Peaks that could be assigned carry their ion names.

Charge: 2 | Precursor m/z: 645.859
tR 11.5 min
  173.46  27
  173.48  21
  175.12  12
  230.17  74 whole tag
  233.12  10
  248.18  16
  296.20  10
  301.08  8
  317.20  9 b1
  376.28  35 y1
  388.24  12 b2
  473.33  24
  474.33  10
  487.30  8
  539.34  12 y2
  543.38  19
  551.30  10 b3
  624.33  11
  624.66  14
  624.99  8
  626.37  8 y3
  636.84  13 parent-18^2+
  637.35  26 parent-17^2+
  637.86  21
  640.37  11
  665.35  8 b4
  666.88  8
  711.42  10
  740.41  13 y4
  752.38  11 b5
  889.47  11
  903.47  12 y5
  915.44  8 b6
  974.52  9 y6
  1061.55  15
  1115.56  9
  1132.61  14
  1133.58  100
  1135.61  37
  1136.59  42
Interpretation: [TMT6plex]-SAYNSYK[TMT6plex] (0.99)
Modifications: a TMT 6/10/11-plex tag on the N-terminus and a TMT 6/10/11-plex tag on K7; Calculated mass: 1289.7021 Da; Share of listed intensity explained: 35%; Bonds covered: 6 of 6; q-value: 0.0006; Neutral mass: 1289.703 Da; Termini: one end was not made by the enzyme

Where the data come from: organism=Chlamydomonas reinhardtii. Sample conditions: material: extracellular vesicles from culture medium. Proteins were digested with trypsin. Spectra from Orbitrap Fusion, fragmentation method HCD.